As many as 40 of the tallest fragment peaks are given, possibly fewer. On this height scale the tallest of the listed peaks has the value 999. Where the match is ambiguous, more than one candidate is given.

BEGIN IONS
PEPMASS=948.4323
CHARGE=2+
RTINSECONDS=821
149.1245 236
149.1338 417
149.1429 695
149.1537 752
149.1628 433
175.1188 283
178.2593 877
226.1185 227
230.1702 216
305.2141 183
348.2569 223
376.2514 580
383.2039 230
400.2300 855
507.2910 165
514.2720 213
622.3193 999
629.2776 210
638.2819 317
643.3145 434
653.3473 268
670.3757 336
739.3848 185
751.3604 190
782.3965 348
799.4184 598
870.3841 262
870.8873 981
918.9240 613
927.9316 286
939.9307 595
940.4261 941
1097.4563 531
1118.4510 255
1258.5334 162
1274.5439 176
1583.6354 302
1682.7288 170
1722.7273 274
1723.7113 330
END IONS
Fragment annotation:
y1: 175.1188
y3: 400.2300
y6: 670.3757
y7: 799.4184
y11: 1274.5439
b1: 376.2514
b2: 507.2910
b3: 622.3193
b4: 751.3604
b7: 1097.4563
y3-NH3: 383.2039
y6-NH3: 653.3473
y7-NH3: 782.3965
a1: 348.2569
precursor-NH3(2+): 939.9307
int PQ: 226.1185
tag ion: 305.2141
precursor-NH3(2+) 13C: 940.4261
ID: (tmtpro)-AMDEC(cam)ADEGGRPQR (90%)
Mods: a TMTpro tag on the N-terminus and carbamidomethylation on C5
Intensity explained: 47%
Bond coverage: 8 of 13
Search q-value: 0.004
Specificity: one end was not made by the enzyme
Order taken from the database: C5-D7, G9-R11, P12-Q13

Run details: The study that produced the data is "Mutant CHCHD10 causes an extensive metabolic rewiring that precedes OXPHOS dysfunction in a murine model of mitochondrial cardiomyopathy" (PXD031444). Sample source (organism): Mus musculus. The sample: material: heart. Digestion protease: trypsin. Which instrument and fragmentation? Orbitrap Fusion Lumos and HCD.